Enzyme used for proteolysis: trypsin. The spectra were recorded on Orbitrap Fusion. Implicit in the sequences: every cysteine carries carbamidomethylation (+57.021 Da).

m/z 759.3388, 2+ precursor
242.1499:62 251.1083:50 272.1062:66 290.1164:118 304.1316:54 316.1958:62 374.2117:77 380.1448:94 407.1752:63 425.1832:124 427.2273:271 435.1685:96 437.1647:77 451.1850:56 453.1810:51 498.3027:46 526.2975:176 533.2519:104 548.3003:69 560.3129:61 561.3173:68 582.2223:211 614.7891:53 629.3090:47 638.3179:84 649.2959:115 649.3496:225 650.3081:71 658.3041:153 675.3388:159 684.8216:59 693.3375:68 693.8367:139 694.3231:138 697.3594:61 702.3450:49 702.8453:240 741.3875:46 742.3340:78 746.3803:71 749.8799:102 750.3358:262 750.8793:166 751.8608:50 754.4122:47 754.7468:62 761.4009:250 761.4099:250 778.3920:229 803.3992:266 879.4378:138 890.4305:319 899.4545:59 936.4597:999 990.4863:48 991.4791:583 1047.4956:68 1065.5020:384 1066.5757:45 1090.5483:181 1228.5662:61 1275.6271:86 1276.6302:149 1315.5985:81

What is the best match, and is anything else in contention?
MASYEGTETTNSVK [0.99]

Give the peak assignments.
548.3003 y5
649.3496 y6
778.3920 y7
879.4378 y8
936.4597 y9
1065.5020 y10
533.2519 y10²⁺
1228.5662 y11
614.7891 y11²⁺
1315.5985 y12
658.3041 y12²⁺
290.1164 b3
453.1810 b4
582.2223 b5
1047.4956 y10-H2O
649.2959 y12-H2O²⁺
684.8216 y13-H2O²⁺
272.1062 b3-H2O
435.1685 b4-H2O
425.1832 a4
750.3358 p-H2O²⁺
380.1448 SYE internal
437.1647 SYEG internal
Probably co-isolated: IQGQVTSGANSVAQR (2+), giving b2 242.1499, y3 374.2117, b4 427.2273, b5 526.2975, y5 560.3129